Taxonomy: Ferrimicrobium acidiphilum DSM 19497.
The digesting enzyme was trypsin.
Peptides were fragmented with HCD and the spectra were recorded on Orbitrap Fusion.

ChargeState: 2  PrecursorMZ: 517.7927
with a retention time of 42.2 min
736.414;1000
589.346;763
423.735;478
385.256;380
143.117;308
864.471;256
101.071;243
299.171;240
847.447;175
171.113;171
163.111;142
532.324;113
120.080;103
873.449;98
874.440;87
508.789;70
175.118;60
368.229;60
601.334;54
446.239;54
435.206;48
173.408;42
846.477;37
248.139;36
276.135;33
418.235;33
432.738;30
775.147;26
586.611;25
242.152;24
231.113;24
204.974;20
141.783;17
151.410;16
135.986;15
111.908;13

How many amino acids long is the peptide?
The peptide is 9 residues long.

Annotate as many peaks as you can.
* 175.118 = y1
* 385.256 = y3
* 532.324 = y4
* 589.346 = y5
* 736.414 = y6
* 864.471 = y7
* 432.738 = y7 2+
* 171.113 = b2
* 299.171 = b3
* 446.239 = b4
* 368.229 = y3-NH3
* 847.447 = y7-NH3
* 143.117 = a2
* 508.789 = parent-H2O 2+
* 242.152 = int. LQ
* 248.139 = int. QF-CO
* 276.135 = int. QF
* 101.071 = imm. Q
* 120.080 = imm. F

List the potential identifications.
GLQFGFPIR [very high, 99%]

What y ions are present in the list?
y1, y3, y4, y5, y6 and y7.